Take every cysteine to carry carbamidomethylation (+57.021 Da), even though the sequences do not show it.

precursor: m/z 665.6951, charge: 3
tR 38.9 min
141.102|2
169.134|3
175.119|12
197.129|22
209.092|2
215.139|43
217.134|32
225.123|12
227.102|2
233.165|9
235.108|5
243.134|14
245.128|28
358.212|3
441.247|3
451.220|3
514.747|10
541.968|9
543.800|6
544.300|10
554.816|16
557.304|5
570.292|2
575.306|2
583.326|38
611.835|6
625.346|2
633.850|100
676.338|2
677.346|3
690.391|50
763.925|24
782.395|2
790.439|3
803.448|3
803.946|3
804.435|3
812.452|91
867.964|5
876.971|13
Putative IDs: {"EIEPFITGPGGAIRPTPSR": "50%", "EIEPFLTGPGGAIRPTPSR": "50%"}
Leucine and isoleucine cannot be told apart here.
Identified fragments under the best match:
175.119	y1+
209.092	EP-H2O internal
215.139	a2+
217.134	PF-CO internal
225.123	b2-H2O+
227.102	EP internal
243.134	b2+
245.128	PF internal
358.212	PFI internal
451.220	b4-H2O+
541.968	y16+++
554.816	y11++
557.304	y5+
583.326	y12++
633.850	y13++
690.391	y14++
763.925	y15++
803.448	y16-H2O++
803.946	y16-NH3++
812.452	y16++
867.964	y17-H2O++
876.971	y17++

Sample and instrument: Organism: Myxococcus xanthus DK 1622. Conditions of this sample: strain: DK1622 derivative. Protease for the digest: trypsin. Spectra from Q Exactive.